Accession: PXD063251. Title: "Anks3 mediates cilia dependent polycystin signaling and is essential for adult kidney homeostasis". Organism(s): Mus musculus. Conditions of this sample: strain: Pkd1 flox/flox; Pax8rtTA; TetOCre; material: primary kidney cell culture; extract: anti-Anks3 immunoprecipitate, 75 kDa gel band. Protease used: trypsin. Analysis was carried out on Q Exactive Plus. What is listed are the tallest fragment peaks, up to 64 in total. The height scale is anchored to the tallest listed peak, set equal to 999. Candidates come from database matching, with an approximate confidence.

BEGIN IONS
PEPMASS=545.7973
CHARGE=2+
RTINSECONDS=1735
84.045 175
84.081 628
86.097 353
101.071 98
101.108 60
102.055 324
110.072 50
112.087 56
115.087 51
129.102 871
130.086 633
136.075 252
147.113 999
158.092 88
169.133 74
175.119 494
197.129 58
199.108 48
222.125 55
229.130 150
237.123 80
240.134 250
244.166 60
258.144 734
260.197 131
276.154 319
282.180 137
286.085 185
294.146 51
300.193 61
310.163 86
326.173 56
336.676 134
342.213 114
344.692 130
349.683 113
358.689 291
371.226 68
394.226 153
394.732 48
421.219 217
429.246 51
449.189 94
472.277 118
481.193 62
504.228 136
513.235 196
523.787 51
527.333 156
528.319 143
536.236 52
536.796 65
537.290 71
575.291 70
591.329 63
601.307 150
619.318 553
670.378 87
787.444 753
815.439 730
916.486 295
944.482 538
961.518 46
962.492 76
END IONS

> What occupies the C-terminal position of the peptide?
Lysine [K].

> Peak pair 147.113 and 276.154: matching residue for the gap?
The gap amounts to 129.041; the matching residue is glutamine (Q) with deamidation at residue mass 129.043.

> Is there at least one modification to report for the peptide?
Yes, deamidation on Q8.

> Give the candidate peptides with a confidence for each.
- YTRPTPVQ(+0.98)K (0.98)

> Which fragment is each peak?
147.113 is y1; 129.102 is y1-18; 787.444 is a7; 258.144 is y2-18; 815.439 is b7; 130.086 is y1-17; 84.081 is imm. K-17; 619.318 is b5; 944.482 is b8; 276.154 is y2; 916.486 is a8; 358.689 is b6^2; 136.075 is imm. Y; 421.219 is b3; 601.307 is b5-18; 472.277 is y4; 349.683 is b6-18^2; 670.378 is y6; 310.163 is b5^2; 237.123 is a2; 536.796 is p-18^2; 101.108 is imm. K; 112.087 is imm. R-17; 326.173 is internal-PVQ(+0.98)

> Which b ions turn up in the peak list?
b3, b5, b6, b7 and b8.